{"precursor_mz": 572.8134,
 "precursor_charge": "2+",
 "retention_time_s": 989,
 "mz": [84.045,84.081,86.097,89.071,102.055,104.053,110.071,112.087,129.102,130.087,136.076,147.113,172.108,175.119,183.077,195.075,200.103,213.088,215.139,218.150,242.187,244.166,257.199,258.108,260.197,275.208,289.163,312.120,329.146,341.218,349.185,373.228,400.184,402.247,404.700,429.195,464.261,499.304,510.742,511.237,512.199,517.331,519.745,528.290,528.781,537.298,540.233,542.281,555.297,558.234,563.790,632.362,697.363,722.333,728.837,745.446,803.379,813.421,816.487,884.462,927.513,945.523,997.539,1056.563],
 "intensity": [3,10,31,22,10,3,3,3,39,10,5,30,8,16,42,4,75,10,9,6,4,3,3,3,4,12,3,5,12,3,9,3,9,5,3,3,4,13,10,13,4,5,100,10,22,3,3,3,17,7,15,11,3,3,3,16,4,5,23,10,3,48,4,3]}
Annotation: y1 +K = 147.113, y2 +K = 275.208, y4 +EI = 517.331, y5 +D = 632.362, y6 +I = 745.446, y6²⁺ = 373.228, y7 +A = 816.487, y8 +E = 945.523, y9²⁺ +Q = 537.298, b2 +AQ = 200.103, b3 +E = 329.146, b4 +A = 400.184, y1-H2O = 129.102, y1-NH3 = 130.087, y2-H2O = 257.199, y8-H2O = 927.513, y8-H2O²⁺ = 464.261, y9-NH3 = 1056.563, y9-H2O²⁺ = 528.290, y9-NH3²⁺ = 528.781, b2-NH3 = 183.077, b3-NH3 = 312.120, a2 = 172.108, int(IK) = 242.187, int(QE) = 258.108, int(EAID) = 429.195, Imm-E-H2O = 84.045, Imm-K-NH3 = 84.081, Imm-L/I = 86.097, Imm-E = 102.055
Rank 1: AQEAIDEIKK
P(correct): 0.99
Mods: none | Monoisotopic mass: 1143.6136 Da | Precursor mass error: -1.1 ppm | Share of listed intensity explained: 58% | Backbone bonds with an ion: 8 of 9 | From protein: Retinol dehydrogenase 11 (PSYICH_LOCUS10804, A0A9P0CYP2) | Protein's organism: Psylliodes chrysocephalus | Precursor neutral mass: 1143.612 Da | Order not fixed by the main ion series: E7-I8

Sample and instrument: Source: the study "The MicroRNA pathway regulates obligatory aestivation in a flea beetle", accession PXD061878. Organism(s): Psylliodes chrysocephalus. The sample: material: whole body, adult females (pool of 4). Digest: trypsin. Run on Q Exactive, fragmented with HCD.